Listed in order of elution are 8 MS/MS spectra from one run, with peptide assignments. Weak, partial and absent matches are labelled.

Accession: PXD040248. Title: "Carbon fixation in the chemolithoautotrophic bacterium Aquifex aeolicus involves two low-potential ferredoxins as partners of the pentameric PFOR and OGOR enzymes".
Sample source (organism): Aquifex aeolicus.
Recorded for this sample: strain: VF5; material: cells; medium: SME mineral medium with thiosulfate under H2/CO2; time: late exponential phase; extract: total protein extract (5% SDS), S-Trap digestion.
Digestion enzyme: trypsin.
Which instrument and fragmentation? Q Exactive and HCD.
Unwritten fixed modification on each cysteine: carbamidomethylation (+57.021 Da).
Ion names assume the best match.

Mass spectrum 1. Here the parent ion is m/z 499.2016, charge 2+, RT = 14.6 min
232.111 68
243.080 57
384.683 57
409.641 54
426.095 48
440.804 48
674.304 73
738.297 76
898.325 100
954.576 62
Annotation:
m/z 738.297: y6
m/z 898.325: y7
m/z 232.111: a2
Sequences that fit:
#1 VCEEGM[+15.9949]EK | 0.90
Elemental formula: C38H64N10O17S2; Calculated monoisotopic mass: 996.3892 Da; Matched intensity: 38%

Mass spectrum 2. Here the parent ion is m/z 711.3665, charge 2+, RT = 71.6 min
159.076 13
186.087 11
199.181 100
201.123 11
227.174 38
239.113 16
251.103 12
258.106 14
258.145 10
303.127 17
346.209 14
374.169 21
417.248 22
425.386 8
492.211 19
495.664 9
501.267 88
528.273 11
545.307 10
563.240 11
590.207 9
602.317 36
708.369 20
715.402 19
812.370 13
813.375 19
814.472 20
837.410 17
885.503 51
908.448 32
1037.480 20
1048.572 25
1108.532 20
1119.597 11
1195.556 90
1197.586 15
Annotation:
m/z 346.209: y3
m/z 417.248: y4
m/z 545.307: y5
m/z 708.369: y6
m/z 837.410: y7
m/z 908.448: y8
m/z 1037.480: y9
m/z 1108.532: y10
m/z 1195.556: y11
m/z 227.174: b2
m/z 258.145: y2-NH3
m/z 528.273: y5-NH3
m/z 199.181: a2
m/z 159.076: SA internal
m/z 201.123: IS internal
m/z 492.211: AEYQ internal
Sequences that fit:
#1 IISAEAEYQAAQK | 0.99
Elemental formula: C62H100N16O22; Calculated monoisotopic mass: 1420.7198 Da; Matched intensity: 51%

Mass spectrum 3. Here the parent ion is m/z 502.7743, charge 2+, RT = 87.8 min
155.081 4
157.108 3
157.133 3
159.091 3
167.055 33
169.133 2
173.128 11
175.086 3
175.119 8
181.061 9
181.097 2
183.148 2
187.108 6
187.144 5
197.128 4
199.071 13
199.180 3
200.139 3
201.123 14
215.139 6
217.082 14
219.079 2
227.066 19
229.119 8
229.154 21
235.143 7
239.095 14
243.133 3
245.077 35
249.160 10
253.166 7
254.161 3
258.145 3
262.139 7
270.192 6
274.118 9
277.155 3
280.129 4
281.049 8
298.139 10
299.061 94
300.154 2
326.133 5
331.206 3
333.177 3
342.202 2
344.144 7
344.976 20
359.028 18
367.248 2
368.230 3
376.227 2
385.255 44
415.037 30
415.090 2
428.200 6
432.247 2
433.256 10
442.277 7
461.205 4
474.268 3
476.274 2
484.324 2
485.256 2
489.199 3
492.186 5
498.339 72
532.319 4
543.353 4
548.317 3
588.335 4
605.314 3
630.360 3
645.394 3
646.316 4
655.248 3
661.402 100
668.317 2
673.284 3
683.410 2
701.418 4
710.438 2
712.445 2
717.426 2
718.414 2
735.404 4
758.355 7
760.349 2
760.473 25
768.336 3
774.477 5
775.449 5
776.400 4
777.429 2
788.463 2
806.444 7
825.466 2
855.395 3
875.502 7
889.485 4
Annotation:
m/z 175.119: y1
m/z 385.255: y3
m/z 484.324: y4
m/z 712.445: y6
m/z 157.108: y1-H2O
m/z 270.192: y2-H2O
m/z 367.248: y3-H2O
m/z 368.230: y3-NH3
Sequences that fit:
#1 YEDIVPIR | 0.50
#2 YEDIPVIR | 0.20
#3 something unlisted | 0.30

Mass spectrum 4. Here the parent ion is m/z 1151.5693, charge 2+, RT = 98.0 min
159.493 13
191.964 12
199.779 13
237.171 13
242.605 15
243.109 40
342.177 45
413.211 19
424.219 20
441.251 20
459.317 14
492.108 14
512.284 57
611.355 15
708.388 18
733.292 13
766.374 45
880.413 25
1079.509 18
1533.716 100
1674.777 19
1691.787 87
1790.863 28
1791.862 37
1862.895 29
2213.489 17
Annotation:
m/z 766.374: y7
m/z 880.413: y8
m/z 1079.509: y10
m/z 1533.716: y14
m/z 1691.787: y16
m/z 1790.863: y17
m/z 243.109: b3
m/z 342.177: b4
m/z 441.251: b5
m/z 512.284: b6
m/z 611.355: b7
m/z 1674.777: y16-NH3
m/z 424.219: b5-NH3
m/z 1791.862: y17 13C
Sequences that fit:
#1 GGQVVAVGTPEEVAQNPNSYTGK | 0.90
Elemental formula: C98H156N28O36; Calculated monoisotopic mass: 2301.1237 Da; Matched intensity: 74%

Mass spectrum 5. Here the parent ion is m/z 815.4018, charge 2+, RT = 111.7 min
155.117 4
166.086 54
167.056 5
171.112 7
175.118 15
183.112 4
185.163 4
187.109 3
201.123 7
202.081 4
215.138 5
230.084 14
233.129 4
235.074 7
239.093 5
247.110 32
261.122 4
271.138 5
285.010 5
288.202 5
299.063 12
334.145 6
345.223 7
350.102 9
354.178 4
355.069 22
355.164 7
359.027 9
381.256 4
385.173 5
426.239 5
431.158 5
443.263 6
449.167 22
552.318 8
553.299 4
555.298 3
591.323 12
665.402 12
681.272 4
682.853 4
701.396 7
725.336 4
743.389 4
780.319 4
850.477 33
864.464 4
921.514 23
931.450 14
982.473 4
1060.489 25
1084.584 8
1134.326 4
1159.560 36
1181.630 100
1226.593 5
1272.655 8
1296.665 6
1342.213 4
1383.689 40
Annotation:
m/z 175.118: y1
m/z 288.202: y2
m/z 552.318: y4
m/z 665.402: y5
m/z 850.477: y7
m/z 921.514: y8
m/z 1084.584: y9
m/z 1181.630: y10
m/z 591.323: y10^2
m/z 1296.665: y11
m/z 1383.689: y12
m/z 247.110: b2
m/z 334.145: b3
m/z 449.167: b4
m/z 780.319: b7
m/z 183.112: b2-CH4SO
m/z 385.173: b4-CH4SO
m/z 431.158: b4-H2O
m/z 1060.489: b10-H2O
m/z 215.138: LT internal
m/z 233.129: PY-CO internal
m/z 235.074: M[+15.9949]S internal
m/z 261.122: PY internal
m/z 350.102: M[+15.9949]SD internal
Sequences that fit:
#1 VM[+15.9949]SDPYAGQLTYIR | 0.99
Elemental formula: C72H112N18O23S; Calculated monoisotopic mass: 1628.7868 Da; Matched intensity: 56%

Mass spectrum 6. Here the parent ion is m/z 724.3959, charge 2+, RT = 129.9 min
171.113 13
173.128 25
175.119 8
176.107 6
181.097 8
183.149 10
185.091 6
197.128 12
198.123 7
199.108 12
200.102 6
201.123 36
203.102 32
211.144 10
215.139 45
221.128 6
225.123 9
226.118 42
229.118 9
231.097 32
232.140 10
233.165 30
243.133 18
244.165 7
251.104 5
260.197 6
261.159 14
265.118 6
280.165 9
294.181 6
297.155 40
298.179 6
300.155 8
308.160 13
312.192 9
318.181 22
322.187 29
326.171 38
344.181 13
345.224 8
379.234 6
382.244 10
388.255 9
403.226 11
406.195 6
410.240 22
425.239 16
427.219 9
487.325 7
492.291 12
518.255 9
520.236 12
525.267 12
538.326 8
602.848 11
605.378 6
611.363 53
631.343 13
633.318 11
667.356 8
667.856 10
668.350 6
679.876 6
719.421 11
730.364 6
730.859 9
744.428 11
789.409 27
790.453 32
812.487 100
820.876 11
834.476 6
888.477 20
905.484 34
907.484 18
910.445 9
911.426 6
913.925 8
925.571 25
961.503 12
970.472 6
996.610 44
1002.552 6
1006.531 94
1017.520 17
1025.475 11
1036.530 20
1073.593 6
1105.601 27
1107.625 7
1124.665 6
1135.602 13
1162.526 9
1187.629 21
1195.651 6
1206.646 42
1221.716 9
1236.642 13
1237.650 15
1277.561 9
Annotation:
m/z 406.195: y4
m/z 520.236: y5
m/z 633.318: y6
m/z 789.409: y8
m/z 888.477: y9
m/z 1017.520: y10
m/z 1187.629: y12
m/z 261.159: b2
m/z 318.181: b3
m/z 233.165: a2
Sequences that fit:
#1 FLGLEVGVINSDGK | 0.90
Elemental formula: C65H106N16O21; Calculated monoisotopic mass: 1446.7718 Da; Matched intensity: 11%

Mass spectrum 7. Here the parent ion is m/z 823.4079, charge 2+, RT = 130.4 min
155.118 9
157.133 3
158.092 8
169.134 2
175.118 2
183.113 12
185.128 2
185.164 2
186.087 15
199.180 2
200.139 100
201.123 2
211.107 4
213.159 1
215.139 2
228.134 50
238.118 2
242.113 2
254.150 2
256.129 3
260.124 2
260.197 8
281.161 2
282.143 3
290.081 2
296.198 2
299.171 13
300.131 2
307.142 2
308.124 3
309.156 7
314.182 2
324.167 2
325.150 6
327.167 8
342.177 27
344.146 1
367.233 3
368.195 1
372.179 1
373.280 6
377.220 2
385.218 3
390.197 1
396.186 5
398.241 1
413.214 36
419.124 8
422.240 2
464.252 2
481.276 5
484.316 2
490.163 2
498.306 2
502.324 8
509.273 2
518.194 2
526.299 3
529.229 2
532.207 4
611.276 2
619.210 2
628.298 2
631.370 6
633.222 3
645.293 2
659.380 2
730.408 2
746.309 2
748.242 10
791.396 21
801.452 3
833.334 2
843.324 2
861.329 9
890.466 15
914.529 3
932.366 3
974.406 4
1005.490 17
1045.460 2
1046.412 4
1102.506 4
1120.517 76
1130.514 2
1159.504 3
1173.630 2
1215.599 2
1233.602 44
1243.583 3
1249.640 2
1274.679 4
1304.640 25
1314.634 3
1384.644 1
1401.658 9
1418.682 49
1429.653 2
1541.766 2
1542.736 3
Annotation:
m/z 260.197: y2
m/z 373.280: y3
m/z 502.324: y4
m/z 631.370: y5
m/z 791.396: y6
m/z 890.466: y7
m/z 1005.490: y8
m/z 1120.517: y9
m/z 1233.602: y10
m/z 1304.640: y11
m/z 1418.682: y12
m/z 228.134: b2
m/z 342.177: b3
m/z 413.214: b4
m/z 526.299: b5
m/z 484.316: y4-H2O
m/z 1102.506: y9-H2O
m/z 1215.599: y10-H2O
m/z 1401.658: y12-NH3
m/z 211.107: b2-NH3
m/z 324.167: b3-H2O
m/z 325.150: b3-NH3
m/z 396.186: b4-NH3
m/z 509.273: b5-NH3
m/z 200.139: a2
m/z 314.182: a3
m/z 385.218: a4
m/z 498.306: a5
m/z 157.133: AI-CO internal
m/z 158.092: NA-CO internal
m/z 185.128: AI internal
m/z 186.087: NA internal
m/z 290.081: CE internal
m/z 299.171: INA internal
m/z 344.146: IDD internal
m/z 372.179: EEI internal
m/z 419.124: CEE internal
m/z 490.163: DDVC internal
m/z 518.194: VCEE internal
m/z 532.207: CEEI internal
Sequences that fit:
#1 NINAIDDVCEEILK | 0.99
Elemental formula: C69H116N18O26S; Calculated monoisotopic mass: 1644.8029 Da; Matched intensity: 77%

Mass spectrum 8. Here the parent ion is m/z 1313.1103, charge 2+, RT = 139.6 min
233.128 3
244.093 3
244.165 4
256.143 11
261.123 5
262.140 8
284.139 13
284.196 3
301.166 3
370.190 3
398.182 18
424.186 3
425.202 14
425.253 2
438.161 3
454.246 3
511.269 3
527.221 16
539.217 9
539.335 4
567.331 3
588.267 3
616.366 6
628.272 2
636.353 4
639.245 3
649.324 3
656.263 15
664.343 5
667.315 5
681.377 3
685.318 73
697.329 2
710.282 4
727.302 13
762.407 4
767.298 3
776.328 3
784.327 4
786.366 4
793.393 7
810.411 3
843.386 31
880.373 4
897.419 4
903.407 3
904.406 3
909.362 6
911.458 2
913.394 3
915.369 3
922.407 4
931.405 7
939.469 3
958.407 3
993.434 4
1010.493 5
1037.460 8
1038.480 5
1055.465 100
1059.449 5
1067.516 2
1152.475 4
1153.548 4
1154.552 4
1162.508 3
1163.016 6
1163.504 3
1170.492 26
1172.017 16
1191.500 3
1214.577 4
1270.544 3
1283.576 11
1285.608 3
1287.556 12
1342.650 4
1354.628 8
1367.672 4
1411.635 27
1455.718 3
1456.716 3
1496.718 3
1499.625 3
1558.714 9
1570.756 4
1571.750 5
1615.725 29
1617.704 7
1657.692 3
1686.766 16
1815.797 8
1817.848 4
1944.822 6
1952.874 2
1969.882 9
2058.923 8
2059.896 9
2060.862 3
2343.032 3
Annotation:
m/z 262.140: y2
m/z 425.202: y3
m/z 588.267: y4
m/z 685.318: y5
m/z 786.366: y6
m/z 843.386: y7
m/z 958.407: y8
m/z 1055.465: y9
m/z 1170.492: y10
m/z 1283.576: y11
m/z 1354.628: y12
m/z 1411.635: y13
m/z 1558.714: y14
m/z 1615.725: y15
m/z 1686.766: y16
m/z 1815.797: y17
m/z 1944.822: y18
m/z 2058.923: y19
m/z 284.196: b3
m/z 567.331: b5
m/z 681.377: b6
m/z 810.411: b7
m/z 939.469: b8
m/z 1010.493: b9
m/z 1067.516: b10
m/z 1214.577: b11
m/z 1342.650: b13
m/z 1455.718: b14
m/z 1570.756: b15
m/z 667.315: y5-H2O
m/z 1037.460: y9-H2O
m/z 1152.475: y10-H2O
m/z 697.329: y13-H2O^2
m/z 1162.508: y21-H2O^2
m/z 1163.016: y21-NH3^2
m/z 664.343: b6-NH3
m/z 793.393: b7-NH3
m/z 539.335: a5
m/z 911.458: a8
m/z 233.128: PY-CO internal
m/z 244.093: NE internal
m/z 256.143: PW-CO internal
m/z 261.123: PY internal
m/z 284.139: PW internal
m/z 398.182: PWN internal
m/z 424.186: PYY internal
m/z 454.246: GLPW internal
m/z 511.269: LPWN internal
m/z 527.221: PWNE internal
m/z 539.217: PYYD internal
m/z 656.263: PWNEE internal
m/z 727.302: PWNEEA internal
m/z 1456.716: b14 13C
m/z 1571.750: b15 13C
Sequences that fit:
#1 LGLPWNEEAGFGAIDPDGTPYYDK | 0.99
Elemental formula: C121H169N27O39; Calculated monoisotopic mass: 2624.2071 Da; Matched intensity: 75%